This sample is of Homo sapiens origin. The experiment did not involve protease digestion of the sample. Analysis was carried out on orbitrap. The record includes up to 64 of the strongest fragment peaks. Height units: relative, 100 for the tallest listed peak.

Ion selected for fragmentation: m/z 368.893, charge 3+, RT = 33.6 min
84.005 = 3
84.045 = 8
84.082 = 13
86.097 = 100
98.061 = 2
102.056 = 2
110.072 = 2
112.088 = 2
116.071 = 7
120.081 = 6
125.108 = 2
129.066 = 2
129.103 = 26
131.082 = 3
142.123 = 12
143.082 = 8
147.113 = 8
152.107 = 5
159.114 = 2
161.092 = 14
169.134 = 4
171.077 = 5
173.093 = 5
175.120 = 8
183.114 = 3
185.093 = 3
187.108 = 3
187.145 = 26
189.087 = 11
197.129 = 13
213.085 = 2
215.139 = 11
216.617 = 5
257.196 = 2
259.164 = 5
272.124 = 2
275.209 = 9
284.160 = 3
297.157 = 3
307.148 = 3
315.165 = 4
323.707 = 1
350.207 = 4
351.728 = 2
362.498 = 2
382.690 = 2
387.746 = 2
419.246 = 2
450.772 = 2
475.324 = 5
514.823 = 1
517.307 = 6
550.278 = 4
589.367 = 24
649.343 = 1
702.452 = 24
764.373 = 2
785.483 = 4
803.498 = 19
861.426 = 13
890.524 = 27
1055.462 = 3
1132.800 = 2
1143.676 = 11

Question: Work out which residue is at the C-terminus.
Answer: Lysine (K)

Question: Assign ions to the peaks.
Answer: 84.082 imm(K-NH3); 86.097 imm(L/I); 129.103 y1-H2O; 147.113 y1; 161.092 internal TS-CO; 171.077 internal TS-H2O; 187.145 a2; 189.087 internal TS; 197.129 b2-H2O; 215.139 b2; 257.196 y2-H2O; 275.209 y2; 284.160 b3-H2O; 297.157 internal INS-H2O; 315.165 internal INS; 351.728 y6++; 475.324 y4; 589.367 y5; 702.452 y6; 785.483 y7-H2O; 803.498 y7; 890.524 y8

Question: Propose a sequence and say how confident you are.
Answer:
1. LTSTINSIKK, probability 99%

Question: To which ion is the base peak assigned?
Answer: m/z 86.097 = imm(L/I); the immonium ion of leucine or isoleucine.

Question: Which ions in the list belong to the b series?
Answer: b2.

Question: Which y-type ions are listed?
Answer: y1, y2, y4, y5, y6, y7 and y8.

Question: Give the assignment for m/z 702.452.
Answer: Peak m/z 702.452 -> y6: the last 6 residues (INSIKK), charge 1+.